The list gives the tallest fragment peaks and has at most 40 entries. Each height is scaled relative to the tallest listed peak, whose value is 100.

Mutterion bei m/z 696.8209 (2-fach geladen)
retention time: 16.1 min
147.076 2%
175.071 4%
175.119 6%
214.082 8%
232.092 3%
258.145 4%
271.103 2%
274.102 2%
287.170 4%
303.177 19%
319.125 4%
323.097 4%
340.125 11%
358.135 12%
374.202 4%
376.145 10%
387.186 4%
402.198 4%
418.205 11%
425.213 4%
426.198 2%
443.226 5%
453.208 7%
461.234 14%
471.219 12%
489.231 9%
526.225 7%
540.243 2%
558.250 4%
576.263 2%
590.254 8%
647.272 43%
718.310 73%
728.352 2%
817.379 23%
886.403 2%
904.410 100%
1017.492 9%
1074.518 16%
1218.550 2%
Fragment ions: a(2) at 147.076; b(2) at 175.071; y(1) at 175.119; b(3)-H2O at 214.082; b(3) at 232.092; internal SGI at 258.145; y(3) at 303.177; b(4) at 319.125; b(5)-H2O at 358.135; b(5) at 376.145; y(4) at 418.205; a(6) at 461.234; b(6)-H2O at 471.219; b(6) at 489.231; b(7)-H2O at 558.250; b(7) at 576.263; y(6) at 590.254; y(7) at 647.272; y(8) at 718.310; b(9)-H2O at 728.352; y(9) at 817.379; y(10)-H2O at 886.403; y(10) at 904.410; y(11) at 1017.492; y(12) at 1074.518
Call: SSGSGISVAGGDDGAR - almost certain
PTMs: none; Chemical formula: C53H89N19O25; Monoisotopic mass: 1391.6277 Da; Error: -0.3 ppm; Cleavages seen: 12 of 15; Taxon: Nezara viridula; Observed mass: 1391.627 Da

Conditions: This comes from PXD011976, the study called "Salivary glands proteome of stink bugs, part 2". The biological source of the sample is Nezara viridula. The sample: material: salivary glands; sex and stage: mature female; extract: soluble protein extract, trypsin digest. Proteins were cut into peptides with trypsin. The mass spectrometer used for acquisition was Q Exactive Plus.